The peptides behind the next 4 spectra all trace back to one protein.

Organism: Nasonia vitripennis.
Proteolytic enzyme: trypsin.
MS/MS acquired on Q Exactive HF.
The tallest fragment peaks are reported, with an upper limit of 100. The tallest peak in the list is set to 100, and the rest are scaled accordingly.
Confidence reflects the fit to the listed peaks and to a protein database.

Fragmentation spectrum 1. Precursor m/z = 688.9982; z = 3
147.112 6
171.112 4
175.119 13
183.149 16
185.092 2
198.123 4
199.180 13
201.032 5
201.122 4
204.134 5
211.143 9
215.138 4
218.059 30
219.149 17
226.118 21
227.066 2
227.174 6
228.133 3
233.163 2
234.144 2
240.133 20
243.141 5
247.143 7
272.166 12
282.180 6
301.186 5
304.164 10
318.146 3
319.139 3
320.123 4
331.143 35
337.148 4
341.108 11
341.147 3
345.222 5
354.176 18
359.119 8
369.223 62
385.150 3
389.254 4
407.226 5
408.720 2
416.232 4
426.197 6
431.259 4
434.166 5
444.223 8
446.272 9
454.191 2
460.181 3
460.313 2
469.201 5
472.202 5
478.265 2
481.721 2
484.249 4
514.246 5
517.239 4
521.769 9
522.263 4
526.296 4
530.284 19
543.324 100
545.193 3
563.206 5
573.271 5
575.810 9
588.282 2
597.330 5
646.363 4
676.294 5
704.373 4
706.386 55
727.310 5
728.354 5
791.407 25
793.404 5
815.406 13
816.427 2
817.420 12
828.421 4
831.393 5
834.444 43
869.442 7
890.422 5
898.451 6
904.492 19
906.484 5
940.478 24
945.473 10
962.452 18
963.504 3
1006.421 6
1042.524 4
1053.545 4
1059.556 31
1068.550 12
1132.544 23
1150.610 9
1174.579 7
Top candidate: GC[Carbamidomethyl]LIENGFDPQQYPTGLR (99%)
Assigned peaks: [(543.324, "y5+"), (706.386, "y6+"), (834.444, "y7+"), (331.143, "b3+"), (1059.556, "y9+"), (218.059, "b2+"), (226.118, "PQ internal"), (530.284, "y9++"), (354.176, "PQQ internal"), (175.119, "y1+"), (199.180, "LI-CO internal"), (817.420, "y7-NH3+"), (272.166, "y5++"), (945.473, "y8-NH3+"), (446.272, "y4+"), (521.769, "y9-NH3++"), (444.223, "b4+"), (1174.579, "y10+"), (1006.421, "b9+"), (227.174, "LI internal"), (434.166, "NGFD internal"), (573.271, "b5+"), (345.222, "y3+"), (469.201, "DPQQ internal"), (727.310, "b7-NH3+"), (171.112, "GL internal"), (198.123, "PQ-CO internal"), (416.232, "a4+"), (1042.524, "y9-NH3+"), (526.296, "y5-NH3+"), (517.239, "PQQY internal"), (320.123, "GFD internal"), (319.139, "NGF internal"), (341.147, "DPQ internal"), (408.720, "y7-H2O++"), (816.427, "y7-H2O+")]
Another precursor seems to contribute: EDNLLSC[Carbamidomethyl]INLGK, 2+, precursor 688.35. Ions: y1+ 147.112, y2+ 204.134, b3+ 359.119, y4+ 431.259, b4+ 472.202, y6+ 704.373, y7+ 791.407, y8+ 904.492

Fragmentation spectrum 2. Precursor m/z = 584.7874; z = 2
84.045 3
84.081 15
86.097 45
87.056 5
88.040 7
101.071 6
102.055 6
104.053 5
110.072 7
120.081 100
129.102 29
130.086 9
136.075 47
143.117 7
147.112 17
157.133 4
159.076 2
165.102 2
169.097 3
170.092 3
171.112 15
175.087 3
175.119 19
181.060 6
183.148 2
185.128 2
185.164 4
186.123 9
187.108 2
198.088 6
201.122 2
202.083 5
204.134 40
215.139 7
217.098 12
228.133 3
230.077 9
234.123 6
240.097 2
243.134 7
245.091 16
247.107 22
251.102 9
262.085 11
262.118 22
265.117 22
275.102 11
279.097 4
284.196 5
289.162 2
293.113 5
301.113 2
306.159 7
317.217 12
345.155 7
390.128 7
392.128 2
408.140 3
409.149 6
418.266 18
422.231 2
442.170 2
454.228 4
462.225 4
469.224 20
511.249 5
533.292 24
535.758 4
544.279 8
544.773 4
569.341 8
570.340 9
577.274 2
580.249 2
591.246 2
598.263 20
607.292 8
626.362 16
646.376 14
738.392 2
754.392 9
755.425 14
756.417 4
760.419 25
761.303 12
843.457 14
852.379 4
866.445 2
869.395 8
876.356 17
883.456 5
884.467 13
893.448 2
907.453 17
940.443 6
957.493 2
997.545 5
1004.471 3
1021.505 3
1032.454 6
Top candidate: FNM[Oxidation]NLDTLGK (99%)
Assigned peaks: [(120.081, "imm(F)"), (86.097, "imm(L/I)"), (204.134, "y2+"), (129.102, "y1-H2O+"), (760.419, "y7+"), (533.292, "y5+"), (262.118, "b2+"), (418.266, "y4+"), (907.453, "y8+"), (147.112, "y1+"), (245.091, "b2-NH3+"), (84.081, "imm(K-NH3)"), (646.376, "y6+"), (843.457, "y8-CH4SO+"), (317.217, "y3+"), (186.123, "y2-H2O+"), (130.086, "y1-NH3+"), (88.040, "imm(D)"), (345.155, "b3-CH4SO+"), (409.149, "b3+"), (234.123, "a2+"), (511.249, "y9++"), (87.056, "imm(N)"), (104.053, "imm(M)"), (454.228, "y8++"), (1021.505, "y9+"), (1004.471, "y9-NH3+"), (187.108, "y2-NH3+"), (422.231, "y8-CH4SO++"), (392.128, "b3-NH3+"), (957.493, "y9-CH4SO+")]
Another precursor seems to contribute: EYDYEYMR, 2+, precursor 584.73. Ions: y1+ 175.119, b2+ 293.113, y2+ 306.159, b3+ 408.140, y3+ 469.224, y4+ 598.263, y6+ 876.356

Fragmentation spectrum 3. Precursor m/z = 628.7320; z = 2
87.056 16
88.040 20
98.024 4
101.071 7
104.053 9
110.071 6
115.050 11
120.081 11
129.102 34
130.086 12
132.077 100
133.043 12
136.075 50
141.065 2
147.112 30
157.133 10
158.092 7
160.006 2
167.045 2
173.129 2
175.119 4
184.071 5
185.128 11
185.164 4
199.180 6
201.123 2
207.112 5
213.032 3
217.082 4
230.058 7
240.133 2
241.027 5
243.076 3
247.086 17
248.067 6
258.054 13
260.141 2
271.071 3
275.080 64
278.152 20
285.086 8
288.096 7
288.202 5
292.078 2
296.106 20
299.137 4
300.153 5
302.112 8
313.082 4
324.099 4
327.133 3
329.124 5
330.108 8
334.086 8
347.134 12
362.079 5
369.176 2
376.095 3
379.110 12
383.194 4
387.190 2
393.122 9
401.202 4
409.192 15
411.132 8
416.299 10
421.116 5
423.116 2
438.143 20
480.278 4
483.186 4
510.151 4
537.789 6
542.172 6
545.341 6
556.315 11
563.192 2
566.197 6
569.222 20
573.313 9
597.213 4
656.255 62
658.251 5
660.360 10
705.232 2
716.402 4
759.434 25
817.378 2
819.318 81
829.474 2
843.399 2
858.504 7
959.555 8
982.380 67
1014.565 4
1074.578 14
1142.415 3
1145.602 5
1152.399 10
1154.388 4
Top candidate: NC[Carbamidomethyl]YYSC[Carbamidomethyl]MMK (99%)
Assigned peaks: [(819.318, "y6+"), (982.380, "y7+"), (275.080, "b2+"), (656.255, "y5+"), (136.075, "imm(Y)"), (129.102, "y1-H2O+"), (147.112, "y1+"), (278.152, "y2+"), (438.143, "b3+"), (296.106, "C[Carbamidomethyl]Y-CO internal"), (569.222, "y4+"), (247.086, "a2+"), (87.056, "a1+"), (409.192, "y3+"), (258.054, "b2-NH3+"), (133.043, "imm(C(cam))"), (130.086, "y1-NH3+"), (379.110, "SC[Carbamidomethyl]M internal"), (393.122, "YSC[Carbamidomethyl]-H2O internal"), (104.053, "imm(M)"), (411.132, "YSC[Carbamidomethyl] internal"), (230.058, "SC[Carbamidomethyl]-H2O internal"), (542.172, "YSC[Carbamidomethyl]M internal"), (248.067, "SC[Carbamidomethyl] internal"), (421.116, "b3-NH3+"), (324.099, "C[Carbamidomethyl]Y internal"), (510.151, "SC[Carbamidomethyl]MM internal"), (299.137, "YY-CO internal"), (483.186, "y7-NH3++"), (327.133, "YY internal"), (1142.415, "y8+"), (423.116, "C[Carbamidomethyl]MM internal"), (260.141, "y2-H2O+"), (292.078, "C[Carbamidomethyl]M internal"), (563.192, "y8-NH3++")]

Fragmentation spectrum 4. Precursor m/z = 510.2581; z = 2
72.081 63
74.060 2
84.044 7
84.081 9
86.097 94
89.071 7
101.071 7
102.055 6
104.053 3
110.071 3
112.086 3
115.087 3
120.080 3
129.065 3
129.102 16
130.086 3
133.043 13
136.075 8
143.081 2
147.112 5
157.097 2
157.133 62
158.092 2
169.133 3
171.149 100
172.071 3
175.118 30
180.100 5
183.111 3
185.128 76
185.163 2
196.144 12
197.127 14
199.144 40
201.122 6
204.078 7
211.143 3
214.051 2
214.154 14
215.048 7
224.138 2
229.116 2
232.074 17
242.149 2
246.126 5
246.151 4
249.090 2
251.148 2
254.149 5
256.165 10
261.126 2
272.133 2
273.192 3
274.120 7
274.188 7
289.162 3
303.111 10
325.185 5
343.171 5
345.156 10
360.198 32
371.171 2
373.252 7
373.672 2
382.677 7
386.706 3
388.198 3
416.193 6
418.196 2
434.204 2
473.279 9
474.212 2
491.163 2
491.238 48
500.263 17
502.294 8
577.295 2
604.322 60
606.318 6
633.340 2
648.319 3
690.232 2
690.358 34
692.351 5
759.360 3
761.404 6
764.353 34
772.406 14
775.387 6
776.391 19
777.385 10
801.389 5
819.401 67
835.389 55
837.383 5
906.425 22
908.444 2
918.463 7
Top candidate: LAAC[Carbamidomethyl]LMANR (99%)
Assigned peaks: [(86.097, "imm(L/I)"), (185.128, "b2+"), (157.133, "a2+"), (604.322, "y5+"), (835.389, "y7+"), (491.238, "y4+"), (764.353, "y6+"), (360.198, "y3+"), (175.118, "y1+"), (906.425, "y8+"), (232.074, "AC[Carbamidomethyl] internal"), (133.043, "imm(C(cam))"), (345.156, "AC[Carbamidomethyl]L internal"), (256.165, "b3+"), (303.111, "AAC[Carbamidomethyl] internal"), (382.677, "y6++"), (274.120, "C[Carbamidomethyl]L internal"), (204.078, "AC[Carbamidomethyl]-CO internal"), (416.193, "b4+"), (343.171, "y3-NH3+"), (246.126, "y4++"), (115.087, "AA-CO internal"), (289.162, "y2+"), (112.086, "imm(R-NH3)"), (104.053, "imm(M)"), (388.198, "a4+"), (143.081, "AA internal"), (272.133, "y2-NH3+"), (158.092, "y1-NH3+"), (474.212, "y4-NH3+"), (418.196, "y7++")]
Another precursor seems to contribute: VVEGMEVVR, 2+, precursor 509.27. Ions: b2+ 199.144, y2+ 274.188, y3+ 373.252, y4+ 502.294, y5+ 633.340, y6+ 690.358, y7+ 819.401, y8+ 918.463

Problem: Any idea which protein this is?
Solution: Putative odorant binding protein 9 (OBP09, G8B1L4).

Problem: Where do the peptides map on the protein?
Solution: GCLIENGFDPQQYPTGLR (31-48), NCYYSCMMK (61-69), FNMNLDTLGK (89-98), LAACLMANR (114-122).

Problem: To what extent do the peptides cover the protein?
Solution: That is 46 of 124 residues, so 37%.